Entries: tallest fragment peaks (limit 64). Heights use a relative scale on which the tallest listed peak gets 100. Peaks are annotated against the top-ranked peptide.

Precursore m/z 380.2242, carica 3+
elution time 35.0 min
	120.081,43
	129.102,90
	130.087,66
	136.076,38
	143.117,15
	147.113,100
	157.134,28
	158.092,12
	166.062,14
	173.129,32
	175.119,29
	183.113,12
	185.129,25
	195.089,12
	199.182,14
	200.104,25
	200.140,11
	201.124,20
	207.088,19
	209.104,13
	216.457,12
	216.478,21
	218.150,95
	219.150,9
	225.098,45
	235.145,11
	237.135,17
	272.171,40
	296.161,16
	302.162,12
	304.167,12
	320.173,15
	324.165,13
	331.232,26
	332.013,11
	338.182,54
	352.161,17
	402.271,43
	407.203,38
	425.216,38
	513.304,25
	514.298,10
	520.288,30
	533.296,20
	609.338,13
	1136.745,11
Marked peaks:
ion	m/z
y1	147.113
y2	218.150
y3	331.232
y4	402.271
b2	201.124
b3	338.182
b4	425.216
b6	609.338
y1-H2O	129.102
y1-NH3	130.087
y2-H2O	200.140
y5-NH3	513.304
b2-H2O	183.113
b3-H2O	320.173
b4-H2O	407.203
b5-H2O	520.288
a2	173.129
int(LA-CO)	157.134
int(LA)	185.129
int(AQ)	200.104
int(HS-H2O)	207.088
int(HS)	225.098
int(VH)	237.135
int(VHS)	324.165
Candidates, best first:
1. TVHSLAQALAK: 99%
Theoretical neutral mass: 1137.6506 Da
Mass error: +0.1 ppm
Share of listed intensity explained: 69%
Bond coverage: 8 of 10
Source protein: Aspartate carbamoyltransferase catalytic subunit (pyrB, B4F2M2)
Species: Proteus mirabilis
Order not shown by the fragments: T1-V2, L5-A6

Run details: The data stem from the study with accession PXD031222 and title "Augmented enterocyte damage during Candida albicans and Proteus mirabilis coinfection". Species listed for the study: Candida albicans and Proteus mirabilis HI4320. Recorded for this sample: strain: HI4320; medium: KBM cell culture medium; treatment: none (unconditioned medium); time: 5 h. Proteins were digested with trypsin. Acquired on Q Exactive HF.